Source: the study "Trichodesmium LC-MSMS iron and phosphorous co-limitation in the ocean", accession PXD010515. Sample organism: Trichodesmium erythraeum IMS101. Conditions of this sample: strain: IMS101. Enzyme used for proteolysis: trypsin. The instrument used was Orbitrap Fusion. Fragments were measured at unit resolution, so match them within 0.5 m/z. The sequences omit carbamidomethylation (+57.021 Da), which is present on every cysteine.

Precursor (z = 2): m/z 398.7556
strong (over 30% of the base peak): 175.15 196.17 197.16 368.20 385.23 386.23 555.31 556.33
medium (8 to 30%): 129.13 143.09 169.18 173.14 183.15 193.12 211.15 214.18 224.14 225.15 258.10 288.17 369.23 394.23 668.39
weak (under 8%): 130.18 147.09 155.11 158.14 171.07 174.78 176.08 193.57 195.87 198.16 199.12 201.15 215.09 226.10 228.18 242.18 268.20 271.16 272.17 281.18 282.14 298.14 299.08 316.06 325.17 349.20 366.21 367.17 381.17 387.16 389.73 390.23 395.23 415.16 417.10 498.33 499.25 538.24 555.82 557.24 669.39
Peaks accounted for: 175.15 [y(1) +R] | 288.17 [y(2) +I] | 385.23 [y(3) +P] | 498.33 [y(4) +L] | 555.31 [y(5) +G] | 668.39 [y(6) +L] | 242.18 [b(2) +QL] | 367.17 [y(3)-H2O] | 368.20 [y(3)-NH3] | 224.14 [b(2)-H2O] | 225.15 [b(2)-NH3] | 281.18 [b(3)-H2O] | 282.14 [b(3)-NH3] | 394.23 [b(4)-H2O] | 214.18 [a(2)] | 386.23 [y(3) isotope] | 669.39 [y(6) isotope]
Candidates:
  QLGLPIR (uncertain, 50%)
  QIGLPIR (uncertain, 50%)